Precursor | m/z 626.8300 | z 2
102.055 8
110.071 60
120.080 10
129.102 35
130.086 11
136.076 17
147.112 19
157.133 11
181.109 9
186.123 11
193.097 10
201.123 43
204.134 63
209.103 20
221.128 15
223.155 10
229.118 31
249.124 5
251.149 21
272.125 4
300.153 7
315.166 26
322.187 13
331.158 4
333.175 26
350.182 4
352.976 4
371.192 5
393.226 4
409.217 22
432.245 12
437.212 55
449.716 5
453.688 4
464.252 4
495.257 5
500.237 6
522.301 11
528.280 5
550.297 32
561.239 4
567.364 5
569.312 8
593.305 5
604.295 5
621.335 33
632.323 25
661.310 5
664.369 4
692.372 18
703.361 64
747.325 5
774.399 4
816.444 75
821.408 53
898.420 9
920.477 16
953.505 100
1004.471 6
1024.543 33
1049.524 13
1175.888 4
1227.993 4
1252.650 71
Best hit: DLAHLAAEVEGK
Confidence: 99%
Monoisotopic mass: 1251.6459 Da | Matched intensity: 86% | Cleavages seen: 11 of 11 | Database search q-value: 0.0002
Annotation:
147.112 y1
204.134 y2
333.175 y3
432.245 y4
632.323 y6
703.361 y7
816.444 y8
953.505 y9
1024.543 y10
569.312 y11(2+)
229.118 b2
300.153 b3
437.212 b4
550.297 b5
621.335 b6
692.372 b7
821.408 b8
920.477 b9
1049.524 b10
129.102 y1-H2O
130.086 y1-NH3
186.123 y2-H2O
315.166 y3-H2O
201.123 a2
409.217 a4
522.301 a5
1252.650 prec
181.109 int(AH-CO)
209.103 int(AH)
223.155 int(HL-CO)
251.149 int(HL)
272.125 int(AAE)
322.187 int(LAH)
371.192 int(AAEV)
393.226 int(AHLA)
102.055 immonium E
110.071 immonium H

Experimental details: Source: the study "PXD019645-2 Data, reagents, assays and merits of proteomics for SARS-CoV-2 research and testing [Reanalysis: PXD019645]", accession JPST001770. The digestion used trypsin. Spectrometer: Orbitrap Fusion Lumos.